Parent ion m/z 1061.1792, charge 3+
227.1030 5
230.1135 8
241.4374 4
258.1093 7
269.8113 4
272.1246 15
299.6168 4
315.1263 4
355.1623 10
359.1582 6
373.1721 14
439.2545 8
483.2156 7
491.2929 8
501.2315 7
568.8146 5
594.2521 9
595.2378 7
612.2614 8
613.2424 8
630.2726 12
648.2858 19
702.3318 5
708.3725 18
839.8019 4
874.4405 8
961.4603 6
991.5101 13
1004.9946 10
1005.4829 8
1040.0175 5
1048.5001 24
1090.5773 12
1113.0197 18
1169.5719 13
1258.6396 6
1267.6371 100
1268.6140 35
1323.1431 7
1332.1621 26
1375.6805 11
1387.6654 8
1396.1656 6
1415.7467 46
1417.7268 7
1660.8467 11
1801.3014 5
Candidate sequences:
1. STTTQEPVLESSSSSSSAPEVVEEEISKTR (fairly confident, 90%)
Chemical formula: C130H217N35O57
Theoretical neutral mass: 3180.5158 Da
Precursor mass error: +0.0 ppm
Matched intensity: 76%
Bonds covered: 14 of 29
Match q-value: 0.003
Termini: one end was not made by the enzyme
What each peak is: 1267.64 (y24^2+); 1415.75 (y12); 1332.16 (y25^2+); 1048.50 (y20^2+); 648.29 (b6); 708.37 (y12^2+); 1113.02 (y21^2+); 272.12 (b3-H2O); 373.17 (b4-H2O); 1169.57 (y22^2+); 991.51 (y8); 1090.58 (y9); 630.27 (b6-H2O); 1660.85 (y15); 355.16 (QEP internal); 1004.99 (y19^2+); 1387.67 (y26-NH3^2+); 874.44 (y16^2+); 230.11 (TQ internal); 491.29 (y4); 439.25 (EPVL internal); 258.11 (QE internal); 501.23 (b5-H2O); 1323.14 (y25-H2O^2+); 1258.64 (y24-H2O^2+); 1396.17 (y26^2+); 961.46 (y18^2+); 359.16 (TQE internal); 227.10 (EP internal)

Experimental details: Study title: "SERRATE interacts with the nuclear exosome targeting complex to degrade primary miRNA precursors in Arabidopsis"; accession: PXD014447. Organism of origin: Arabidopsis thaliana. Digestion protease: trypsin. Spectra from Q Exactive.